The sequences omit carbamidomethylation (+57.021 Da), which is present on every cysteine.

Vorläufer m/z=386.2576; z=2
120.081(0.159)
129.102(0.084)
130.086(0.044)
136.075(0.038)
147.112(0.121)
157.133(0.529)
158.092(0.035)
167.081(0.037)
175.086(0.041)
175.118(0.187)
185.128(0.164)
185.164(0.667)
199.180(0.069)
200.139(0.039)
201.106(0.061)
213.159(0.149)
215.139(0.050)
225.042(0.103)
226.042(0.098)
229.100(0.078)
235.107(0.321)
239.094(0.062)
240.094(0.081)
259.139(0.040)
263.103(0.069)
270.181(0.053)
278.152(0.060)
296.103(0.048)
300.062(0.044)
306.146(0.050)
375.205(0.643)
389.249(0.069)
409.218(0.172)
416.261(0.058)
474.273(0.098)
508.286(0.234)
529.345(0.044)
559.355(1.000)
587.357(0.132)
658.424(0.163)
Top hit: LVGLLTR [75%]; alternatively IVGLLTR [20%]
Neutral mass: 770.501 Da
Ion assignments (best match): 158.09: y1-NH3 | 175.12: y1 | 185.16: a2 | 213.16: b2 | 259.14: y2-NH3 | 270.18: b3 | 389.25: y3 | 559.36: y5 | 658.42: y6

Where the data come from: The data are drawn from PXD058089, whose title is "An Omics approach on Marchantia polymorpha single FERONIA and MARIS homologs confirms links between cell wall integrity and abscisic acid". Species: Marchantia polymorpha. The sample: run type: fraction series; material: thallus with rhizoids; pooled conditions: Tak-1, Tak-2, Mpfer-1, Mpmri-1; extract: strong cation exchange fractionation; fraction: SCX fraction 8. enzyme=trypsin. Setup: Q Exactive Plus, HCD.